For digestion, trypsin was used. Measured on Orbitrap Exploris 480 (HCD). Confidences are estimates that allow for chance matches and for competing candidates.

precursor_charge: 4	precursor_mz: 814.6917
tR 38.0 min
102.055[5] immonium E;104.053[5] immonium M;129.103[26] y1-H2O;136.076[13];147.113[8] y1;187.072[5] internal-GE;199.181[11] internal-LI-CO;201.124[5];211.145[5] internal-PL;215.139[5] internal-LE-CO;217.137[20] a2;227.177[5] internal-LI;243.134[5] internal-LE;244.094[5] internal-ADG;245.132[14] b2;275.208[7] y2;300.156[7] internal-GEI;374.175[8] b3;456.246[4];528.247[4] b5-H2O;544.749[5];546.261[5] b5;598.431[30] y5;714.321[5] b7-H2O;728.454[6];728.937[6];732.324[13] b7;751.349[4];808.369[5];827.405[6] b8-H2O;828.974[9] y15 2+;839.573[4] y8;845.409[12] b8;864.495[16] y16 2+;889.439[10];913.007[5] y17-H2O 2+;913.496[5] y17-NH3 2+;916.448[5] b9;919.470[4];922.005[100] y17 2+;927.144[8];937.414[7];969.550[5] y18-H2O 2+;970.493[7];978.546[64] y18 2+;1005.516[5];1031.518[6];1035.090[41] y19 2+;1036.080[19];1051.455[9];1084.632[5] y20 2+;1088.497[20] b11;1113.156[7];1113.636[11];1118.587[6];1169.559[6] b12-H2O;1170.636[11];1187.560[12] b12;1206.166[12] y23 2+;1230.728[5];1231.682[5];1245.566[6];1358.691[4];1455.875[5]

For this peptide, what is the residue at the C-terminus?
Lysine, K.

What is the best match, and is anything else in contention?
MLETAGEIADGVLIN[Deamidated]ASNPKDFEAAVPLIKK, probability 0.98

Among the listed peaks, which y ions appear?
y1, y2, y5, y8, y15, y16, y17, y18, y19, y20 and y23.

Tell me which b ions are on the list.
b2, b3, b5, b7, b8, b9, b11 and b12.